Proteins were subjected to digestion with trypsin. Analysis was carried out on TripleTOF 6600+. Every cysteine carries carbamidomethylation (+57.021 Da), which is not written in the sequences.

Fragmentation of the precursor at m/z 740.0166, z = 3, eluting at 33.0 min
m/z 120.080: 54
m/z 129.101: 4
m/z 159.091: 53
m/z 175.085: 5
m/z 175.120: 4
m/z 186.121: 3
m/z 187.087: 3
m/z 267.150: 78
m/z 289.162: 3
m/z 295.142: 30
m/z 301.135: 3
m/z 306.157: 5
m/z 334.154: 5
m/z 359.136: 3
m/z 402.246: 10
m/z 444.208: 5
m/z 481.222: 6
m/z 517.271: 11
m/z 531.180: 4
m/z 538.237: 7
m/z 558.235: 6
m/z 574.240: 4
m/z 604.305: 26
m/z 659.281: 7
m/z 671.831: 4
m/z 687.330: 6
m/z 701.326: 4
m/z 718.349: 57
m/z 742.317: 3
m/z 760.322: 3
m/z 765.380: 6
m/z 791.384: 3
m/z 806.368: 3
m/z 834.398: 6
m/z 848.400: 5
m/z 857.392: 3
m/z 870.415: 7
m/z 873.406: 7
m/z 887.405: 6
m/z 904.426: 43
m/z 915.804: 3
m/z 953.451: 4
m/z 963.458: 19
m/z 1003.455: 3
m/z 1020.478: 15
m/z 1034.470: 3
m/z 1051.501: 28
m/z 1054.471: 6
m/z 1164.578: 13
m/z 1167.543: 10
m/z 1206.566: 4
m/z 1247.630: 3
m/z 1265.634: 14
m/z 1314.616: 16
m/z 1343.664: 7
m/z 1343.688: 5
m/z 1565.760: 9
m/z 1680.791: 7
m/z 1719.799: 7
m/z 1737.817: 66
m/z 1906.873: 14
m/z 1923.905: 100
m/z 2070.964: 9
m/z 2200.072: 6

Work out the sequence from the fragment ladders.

Charge 3+ and m/z 740.0166 put the neutral mass of the precursor at 2217.028 Da.

y series read C-terminus first; origin at water plus a proton (19.018):
y1 175.120: +156.102 = R
y2 289.162: +114.042 = N
y3 402.246: +113.084 = L/I
y4 517.271: +115.025 = D
y5 604.305: +87.034 = S
y6 718.349: +114.044 = N
y7 904.426: +186.077 = W
y8 1051.501: +147.075 = F
y9 1164.578: +113.077 = L/I
y10 1265.634: +101.056 = T
y 1565.760: +300.126 = possibly H + Y, or N + W (order not shown)
y 1680.791: +115.031 = D
y 1737.817: +57.026 = G
y 1923.905: +186.088 = W
y 2070.964: +147.059 = F
Delta mass, final y ion to intact peptide (MH+): 147.07 = F

b ions read from the N-terminal end; the starting point is a proton (1.007):
b2 295.142: +294.135 = a mass that would fit F + F
b3 481.222: +186.080 = W
b4 538.237: +57.015 = G
b 1054.471: +516.234 = an unresolved gap
b 1167.543: +113.072 = L/I
b 1314.616: +147.073 = F

What the steps support is FFWGD[300.126]TLFWNSDLNR; they leave the rest open. Any L could be I.

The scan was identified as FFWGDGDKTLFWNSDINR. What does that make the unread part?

300.126 = GDK (calculated 300.143)
Calculated mass 2217.028 Da; observed 2217.028 Da.

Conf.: 0.99
Peak identities:
120.080,Imm-F
159.091,Imm-W
175.120,y1
267.150,a2
289.162,y2
295.142,b2
334.154,int FW
359.136,int WGD
402.246,y3
444.208,y7-NH3++
481.222,b3
517.271,y4
538.237,b4
604.305,y5
701.326,y6-NH3
718.349,y6
887.405,y7-NH3
904.426,y7
953.451,y16-H2O++
1034.470,y8-NH3
1051.501,y8
1054.471,b9
1164.578,y9
1167.543,b10
1247.630,y10-H2O
1265.634,y10
1314.616,b11
1565.760,y13
1680.791,y14
1719.799,y15-H2O
1737.817,y15
1906.873,y16-NH3
1923.905,y16
2070.964,y17